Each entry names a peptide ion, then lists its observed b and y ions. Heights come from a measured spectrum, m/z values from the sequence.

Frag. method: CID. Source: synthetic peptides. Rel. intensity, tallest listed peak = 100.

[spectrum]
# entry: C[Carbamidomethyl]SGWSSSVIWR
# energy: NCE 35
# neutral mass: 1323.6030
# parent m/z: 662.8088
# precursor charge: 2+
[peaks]
248.070 (10) (b2)
305.091 (15) (b3)
361.198 (33) (y2)
374.211 (3) (y6^2+)
417.727 (1) (y7^2+)
474.282 (39) (y3)
491.171 (21) (b4)
510.767 (2) (y8^2+)
539.277 (2) (y9^2+)
573.351 (11) (y4)
578.203 (9) (b5)
582.793 (1) (y10^2+)
747.415 (32) (y6)
752.267 (2) (b7)
834.447 (100) (y7)
851.335 (7) (b8)
964.419 (12) (b9)
1020.526 (16) (y8)
1077.548 (32) (y9)
1150.499 (5) (b10)
1164.580 (3) (y10)

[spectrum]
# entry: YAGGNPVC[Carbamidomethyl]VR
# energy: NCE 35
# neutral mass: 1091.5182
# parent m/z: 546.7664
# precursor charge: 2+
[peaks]
175.119 (2) (y1)
235.108 (14) (b2)
274.187 (4) (y2)
292.129 (3) (b3)
315.673 (4) (y5^2+)
349.151 (3) (b4)
372.695 (3) (y6^2+)
401.205 (2) (y7^2+)
429.716 (6) (y8^2+)
434.218 (14) (y3)
463.194 (25) (b5)
465.235 (8) (y9^2+)
533.286 (4) (y4)
630.339 (100) (y5)
659.315 (3) (b7)
744.382 (12) (y6)
801.404 (7) (y7)
819.345 (2) (b8)
858.425 (59) (y8)
918.414 (4) (b9)
929.462 (4) (y9)

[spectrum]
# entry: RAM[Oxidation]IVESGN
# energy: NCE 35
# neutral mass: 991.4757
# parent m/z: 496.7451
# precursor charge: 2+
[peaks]
190.082 (7) (y2)
228.146 (1) (b2)
277.114 (31) (y3)
358.692 (2) (b6^2+)
375.181 (4) (b3)
402.208 (6) (b7^2+)
406.157 (40) (y4)
430.718 (11) (b8^2+)
488.265 (100) (b4)
505.225 (8) (y5)
587.333 (64) (b5)
618.309 (4) (y6)
716.376 (65) (b6)
765.345 (10) (y7)
803.408 (22) (b7)
836.382 (1) (y8)
860.429 (48) (b8)

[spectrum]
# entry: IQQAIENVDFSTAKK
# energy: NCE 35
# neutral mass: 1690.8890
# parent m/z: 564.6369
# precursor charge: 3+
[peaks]
242.150 (9) (b2)
341.200 (2) (y6^2+)
370.208 (2) (b3)
441.246 (1) (b4)
505.269 (2) (y9^2+)
554.330 (1) (b5)
569.791 (1) (y10^2+)
626.333 (6) (y11^2+)
661.851 (19) (y12^2+)
681.393 (3) (y6)
725.880 (100) (y13^2+)
789.910 (12) (y14^2+)
796.420 (3) (y7)
797.415 (2) (b7)

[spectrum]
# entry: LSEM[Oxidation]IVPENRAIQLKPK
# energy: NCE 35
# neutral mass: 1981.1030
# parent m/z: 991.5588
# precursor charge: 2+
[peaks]
477.201 (6) (b4)
590.285 (12) (b5)
628.819 (6) (b11^2+)
647.385 (12) (y11^2+)
685.361 (6) (b12^2+)
689.354 (12) (b6)
696.920 (6) (y12^2+)
726.487 (12) (y6)
749.390 (29) (b13^2+)
797.524 (12) (y7)
805.932 (100) (b14^2+)
826.979 (12) (y14^2+)
869.980 (18) (b15^2+)
891.501 (12) (y15^2+)
915.449 (12) (b8)
918.506 (18) (b16^2+)
935.017 (35) (y16^2+)
953.625 (12) (y8)
1067.668 (12) (y9)
1256.630 (6) (b11)
1293.764 (53) (y11)
1369.714 (18) (b12)
1497.773 (24) (b13)
1610.857 (12) (b14)
1738.952 (18) (b15)

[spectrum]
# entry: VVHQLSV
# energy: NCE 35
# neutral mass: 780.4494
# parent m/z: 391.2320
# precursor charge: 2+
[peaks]
118.086 (15) (y1)
199.144 (6) (b2)
205.118 (49) (y2)
289.176 (1) (b5^2+)
318.202 (2) (y3)
332.692 (44) (b6^2+)
336.203 (7) (b3)
341.698 (1) (y6^2+)
446.261 (4) (y4)
464.262 (7) (b4)
577.346 (73) (b5)
583.320 (13) (y5)
664.378 (100) (b6)
682.388 (8) (y6)

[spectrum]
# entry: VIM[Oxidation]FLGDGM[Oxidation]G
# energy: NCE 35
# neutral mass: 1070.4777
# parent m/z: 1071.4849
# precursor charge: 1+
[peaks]
360.195 (7) (b3)
452.145 (6) (y5)
507.264 (28) (b4)
565.229 (22) (y6)
620.348 (61) (b5)
677.369 (20) (b6)
712.297 (34) (y7)
792.396 (39) (b7)
849.417 (24) (b8)
859.332 (32) (y8)
972.417 (12) (y9)
996.453 (100) (b9)

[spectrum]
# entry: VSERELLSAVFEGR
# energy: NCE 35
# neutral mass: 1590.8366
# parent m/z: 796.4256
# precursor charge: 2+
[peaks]
232.140 (15) (y2)
361.183 (3) (y3)
457.751 (1) (b8^2+)
472.251 (14) (b4)
493.269 (2) (b9^2+)
508.251 (16) (y4)
542.803 (1) (b10^2+)
601.294 (10) (b5)
607.320 (14) (y5)
616.338 (1) (b11^2+)
638.854 (100) (y11^2+)
678.357 (22) (y6)
680.859 (2) (b12^2+)
703.375 (11) (y12^2+)
714.378 (9) (b6)
746.891 (5) (y13^2+)
765.389 (61) (y7)
827.462 (14) (b7)
878.473 (47) (y8)
914.494 (8) (b8)
985.531 (24) (b9)
991.557 (46) (y9)
1084.600 (40) (b10)
1120.600 (45) (y10)
1231.668 (18) (b11)
1360.711 (68) (b12)
1417.732 (14) (b13)

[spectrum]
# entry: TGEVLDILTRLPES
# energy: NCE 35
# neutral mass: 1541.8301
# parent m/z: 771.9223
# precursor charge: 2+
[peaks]
332.145 (48) (y3)
387.187 (2) (b4)
445.229 (26) (y4)
500.271 (2) (b5)
522.290 (2) (y9^2+)
549.811 (5) (b10^2+)
601.330 (16) (y5)
606.353 (2) (b11^2+)
615.298 (4) (b6)
628.366 (3) (y11^2+)
654.880 (4) (b12^2+)
692.888 (2) (y12^2+)
702.378 (15) (y6)
719.401 (14) (b13^2+)
721.398 (1) (y13^2+)
728.383 (10) (b7)
815.462 (13) (y7)
841.467 (8) (b8)
928.546 (4) (y8)
942.514 (7) (b9)
1043.573 (9) (y9)
1098.615 (39) (b10)
1156.657 (4) (y10)
1211.699 (100) (b11)

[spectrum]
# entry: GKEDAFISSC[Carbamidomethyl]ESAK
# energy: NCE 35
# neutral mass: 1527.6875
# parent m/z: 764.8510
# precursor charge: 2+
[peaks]
305.182 (7) (y3)
315.166 (8) (b3)
384.663 (1) (y7^2+)
430.193 (17) (b4)
434.225 (4) (y4)
441.205 (2) (y8^2+)
468.227 (1) (b9^2+)
501.230 (26) (b5)
514.740 (2) (y9^2+)
548.242 (3) (b10^2+)
550.258 (1) (y10^2+)
594.255 (15) (y5)
612.764 (2) (b11^2+)
648.299 (49) (b6)
656.280 (3) (b12^2+)
672.293 (4) (y12^2+)
681.287 (41) (y6)
691.798 (2) (b13^2+)
736.340 (6) (y13^2+)
768.319 (5) (y7)
848.415 (21) (b8)
881.403 (100) (y8)
935.447 (7) (b9)
1028.472 (92) (y9)
1095.478 (3) (b10)
1099.509 (39) (y10)
1214.536 (32) (y11)
1224.520 (8) (b11)
1311.552 (3) (b12)
1343.578 (41) (y12)
1382.589 (11) (b13)

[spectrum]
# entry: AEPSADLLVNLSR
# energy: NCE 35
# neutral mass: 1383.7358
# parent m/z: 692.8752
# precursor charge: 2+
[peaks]
262.151 (1) (y2)
489.278 (6) (y4)
588.346 (5) (y5)
592.835 (100) (y11^2+)
684.320 (6) (b7)
701.430 (3) (y6)
797.404 (4) (b8)
814.515 (1) (y7)
896.472 (4) (b9)
929.541 (2) (y8)
1123.599 (2) (b11)
1184.663 (5) (y11)
1210.631 (2) (b12)

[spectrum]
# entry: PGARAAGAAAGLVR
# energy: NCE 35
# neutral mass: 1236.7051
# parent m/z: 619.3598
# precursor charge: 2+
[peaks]
175.119 (6) (y1)
226.119 (11) (b3)
274.187 (5) (y2)
291.161 (1) (b7^2+)
326.680 (5) (b8^2+)
329.206 (4) (y7^2+)
357.716 (2) (y8^2+)
362.198 (9) (b9^2+)
382.220 (25) (b4)
387.271 (2) (y3)
393.235 (6) (y9^2+)
397.717 (4) (b10^2+)
426.228 (37) (b11^2+)
444.293 (15) (y4)
453.257 (6) (b5)
482.770 (11) (b12^2+)
506.804 (16) (y11^2+)
515.330 (17) (y5)
524.294 (15) (b6)
532.304 (17) (b13^2+)
542.323 (11) (y12^2+)
570.833 (17) (y13^2+)
581.315 (15) (b7)
586.367 (40) (y6)
652.353 (12) (b8)
657.404 (12) (y7)
714.426 (54) (y8)
723.390 (21) (b9)
785.463 (53) (y9)
794.427 (20) (b10)
851.448 (43) (b11)
856.500 (100) (y10)
964.532 (44) (b12)
1012.601 (1) (y11)
1063.601 (78) (b13)
1083.638 (1) (y12)

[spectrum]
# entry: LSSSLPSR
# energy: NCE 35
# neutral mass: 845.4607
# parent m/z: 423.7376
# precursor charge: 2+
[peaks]
175.119 (6) (y1)
201.123 (40) (b2)
288.155 (4) (b3)
323.680 (11) (y6^2+)
359.204 (94) (y3)
367.196 (13) (y7^2+)
375.187 (6) (b4)
472.288 (17) (y4)
488.271 (38) (b5)
559.320 (19) (y5)
646.352 (100) (y6)
733.384 (15) (y7)

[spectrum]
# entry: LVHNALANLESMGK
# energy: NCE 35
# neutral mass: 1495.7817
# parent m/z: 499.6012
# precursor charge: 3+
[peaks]
147.113 (3) (y1)
175.613 (3) (b3^2+)
204.134 (7) (y2)
211.607 (5) (y4^2+)
213.160 (3) (b2)
268.153 (4) (b5^2+)
276.128 (2) (y5^2+)
324.695 (26) (b6^2+)
332.670 (12) (y6^2+)
335.175 (8) (y3)
350.219 (2) (b3)
360.214 (25) (b7^2+)
389.692 (61) (y7^2+)
417.235 (29) (b8^2+)
422.207 (56) (y4)
425.210 (33) (y8^2+)
464.262 (6) (b4)
473.777 (76) (b9^2+)
481.752 (26) (y9^2+)
517.271 (4) (y10^2+)
535.299 (13) (b5)
538.298 (26) (b10^2+)
551.249 (100) (y5)
574.292 (6) (y11^2+)
581.814 (7) (b11^2+)
642.822 (25) (y12^2+)
647.335 (5) (b12^2+)
648.383 (31) (b6)
664.333 (36) (y6)
675.845 (49) (b13^2+)
692.356 (9) (y13^2+)
719.420 (32) (b7)
778.376 (30) (y7)
833.463 (25) (b8)
849.413 (18) (y8)
946.547 (2) (b9)